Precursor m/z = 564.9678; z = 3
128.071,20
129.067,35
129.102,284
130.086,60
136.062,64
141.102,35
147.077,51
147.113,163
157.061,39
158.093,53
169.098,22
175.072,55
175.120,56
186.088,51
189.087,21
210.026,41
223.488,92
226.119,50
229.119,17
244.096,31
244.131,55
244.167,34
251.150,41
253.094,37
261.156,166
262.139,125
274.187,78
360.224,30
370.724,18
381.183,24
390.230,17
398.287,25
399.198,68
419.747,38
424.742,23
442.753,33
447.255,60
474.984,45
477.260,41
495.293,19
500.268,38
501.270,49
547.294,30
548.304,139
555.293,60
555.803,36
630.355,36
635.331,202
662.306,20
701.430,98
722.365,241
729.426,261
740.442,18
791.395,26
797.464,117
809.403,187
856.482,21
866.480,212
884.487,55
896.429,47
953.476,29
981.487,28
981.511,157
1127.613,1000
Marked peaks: 147.113 is y1 +K, 261.156 is y2 +N, 360.224 is y3 +V, 447.255 is y4 +S, 548.304 is y5 +T, 635.331 is y6 +S, 722.365 is y7 +S, 809.403 is y8 +S, 896.429 is y9 +S, 398.287 is b3 +LKR, 740.442 is b7, 370.724 is b7^2, 797.464 is b8 +G, 884.487 is b9 +S, 442.753 is b9^2, 129.102 is y1-H2O, 130.086 is y1-NH3, 244.131 is y2-NH3, 791.395 is y8-H2O, 390.230 is b8-H2O^2, 866.480 is b9-H2O, 477.260 is b10-H2O^2
Likeliest peptide: LKRPASSGSSSSTSVNK
How sure: 99%
Modifications: none
Molecular formula: C68H121N23O27
Calculated monoisotopic mass: 1691.8802 Da
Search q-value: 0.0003
Protein's organism: Saccharomyces cerevisiae
Order not fixed by the main ion series: L1-R3, P4-S7

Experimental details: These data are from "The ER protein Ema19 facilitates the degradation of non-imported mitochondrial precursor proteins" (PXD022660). Organisms in this study: Chlamydomonas reinhardtii and Saccharomyces cerevisiae. Sample details: material: cell lysate; medium: full medium with 2% glucose; extract: GFP-Trap co-immunoprecipitation, on-bead tryptic digest. Digestion protease: trypsin. Mass spectrometer: Q Exactive HF. Charge deconvolution was applied to those fragments whose charge was readable.